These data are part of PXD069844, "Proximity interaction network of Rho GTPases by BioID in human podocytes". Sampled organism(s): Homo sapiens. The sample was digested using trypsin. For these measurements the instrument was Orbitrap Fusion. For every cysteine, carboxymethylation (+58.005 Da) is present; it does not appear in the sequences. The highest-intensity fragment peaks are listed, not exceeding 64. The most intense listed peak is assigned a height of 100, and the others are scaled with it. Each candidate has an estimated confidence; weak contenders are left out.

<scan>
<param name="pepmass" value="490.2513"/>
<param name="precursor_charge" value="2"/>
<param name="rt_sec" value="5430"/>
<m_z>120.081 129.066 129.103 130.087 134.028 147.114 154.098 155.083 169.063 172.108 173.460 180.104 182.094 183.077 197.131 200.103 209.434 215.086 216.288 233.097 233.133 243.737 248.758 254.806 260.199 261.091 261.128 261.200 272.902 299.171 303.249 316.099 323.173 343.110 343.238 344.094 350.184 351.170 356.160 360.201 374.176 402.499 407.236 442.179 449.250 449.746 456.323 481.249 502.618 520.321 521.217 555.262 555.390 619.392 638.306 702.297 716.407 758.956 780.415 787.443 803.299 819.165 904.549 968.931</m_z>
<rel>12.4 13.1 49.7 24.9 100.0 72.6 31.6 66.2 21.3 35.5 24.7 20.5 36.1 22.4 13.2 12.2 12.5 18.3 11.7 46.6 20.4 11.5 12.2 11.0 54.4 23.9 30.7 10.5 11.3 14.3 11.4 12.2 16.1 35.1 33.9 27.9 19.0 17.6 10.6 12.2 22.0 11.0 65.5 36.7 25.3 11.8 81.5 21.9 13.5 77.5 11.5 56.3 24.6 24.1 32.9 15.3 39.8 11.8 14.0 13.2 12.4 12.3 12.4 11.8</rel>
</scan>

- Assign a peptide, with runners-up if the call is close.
  QACVLM[Oxidation]IK - 99%

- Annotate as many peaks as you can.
  129.10 (y1-18); 130.09 (y1-17); 147.11 (y1); 172.11 (a2); 182.09 (b2-18); 183.08 (b2-17); 200.10 (b2); 260.20 (y2); 343.11 (b3-18); 343.24 (y3-64); 344.09 (b3-17); 360.20 (int(VLM[Oxidation])); 374.18 (int(CVL)); 407.24 (y3); 442.18 (b4-18); 456.32 (y4-64); 481.25 (p-18^2+); 520.32 (y4); 521.22 (int(CVLM[Oxidation])); 555.26 (b5-18); 555.39 (y5-64); 619.39 (y5); 702.30 (b6-18); 716.41 (y6-64); 787.44 (y7-64)

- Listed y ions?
  y1, y2, y3, y4 and y5.

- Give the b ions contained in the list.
  b2.